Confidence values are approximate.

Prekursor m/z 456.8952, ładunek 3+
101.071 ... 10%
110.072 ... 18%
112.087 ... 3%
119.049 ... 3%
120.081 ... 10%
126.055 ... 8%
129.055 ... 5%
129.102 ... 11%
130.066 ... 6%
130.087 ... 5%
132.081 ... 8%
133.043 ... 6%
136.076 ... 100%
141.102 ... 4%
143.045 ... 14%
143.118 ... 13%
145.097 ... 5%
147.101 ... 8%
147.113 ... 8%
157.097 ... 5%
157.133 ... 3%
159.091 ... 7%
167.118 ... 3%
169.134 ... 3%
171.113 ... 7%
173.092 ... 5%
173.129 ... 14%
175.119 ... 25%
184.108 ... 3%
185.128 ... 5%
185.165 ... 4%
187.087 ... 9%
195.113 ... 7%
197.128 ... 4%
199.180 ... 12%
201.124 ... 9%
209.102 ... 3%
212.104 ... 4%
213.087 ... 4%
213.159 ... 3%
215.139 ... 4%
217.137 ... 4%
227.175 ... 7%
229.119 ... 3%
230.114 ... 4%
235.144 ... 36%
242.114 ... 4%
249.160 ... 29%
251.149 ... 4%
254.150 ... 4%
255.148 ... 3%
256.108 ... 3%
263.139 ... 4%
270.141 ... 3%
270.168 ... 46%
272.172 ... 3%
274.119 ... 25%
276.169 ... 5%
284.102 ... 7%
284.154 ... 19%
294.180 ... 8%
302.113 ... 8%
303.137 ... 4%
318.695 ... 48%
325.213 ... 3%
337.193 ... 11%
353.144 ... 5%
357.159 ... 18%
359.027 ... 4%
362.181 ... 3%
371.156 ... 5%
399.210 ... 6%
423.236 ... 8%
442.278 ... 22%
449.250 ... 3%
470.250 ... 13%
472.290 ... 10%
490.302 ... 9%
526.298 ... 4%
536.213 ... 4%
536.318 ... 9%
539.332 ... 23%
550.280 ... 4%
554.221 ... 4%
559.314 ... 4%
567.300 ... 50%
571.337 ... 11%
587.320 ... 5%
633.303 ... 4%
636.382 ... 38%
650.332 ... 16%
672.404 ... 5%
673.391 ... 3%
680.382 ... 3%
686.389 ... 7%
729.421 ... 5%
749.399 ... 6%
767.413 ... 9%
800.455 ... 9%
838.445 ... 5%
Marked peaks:
y1+: 175.119
y3+: 399.210
y4+: 470.250
y5+: 567.300
y5++: 284.154
y6+: 680.382
y7+: 767.413
y8+: 838.445
b2+: 302.113
y7-H2O+: 749.399
b2-H2O+: 284.102
a2+: 274.119
imm Q: 101.071
imm H: 110.072
imm R-NH3: 112.087
imm W: 159.091
Peptide matches:
1) DWQTASLPASHR	high, 99%
Molecular formula: C59H89N19O19 | Theoretical neutral mass: 1367.6582 Da | Share of listed intensity explained: 21% | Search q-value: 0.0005 | Protein match: Uncharacterized protein (CHLRE_09g387912v5, A0A2K3DDV8) | Organism: Chlamydomonas reinhardtii | Measured neutral mass: 1367.664 Da

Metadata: Sample organism: Chlamydomonas reinhardtii. Conditions of this sample: strain: 21gr (CC-1690, mt+); genotype: wild type; material: cilia. Protease used: trypsin. The mass spectrometer used was Q Exactive HF, with HCD as the fragmentation method.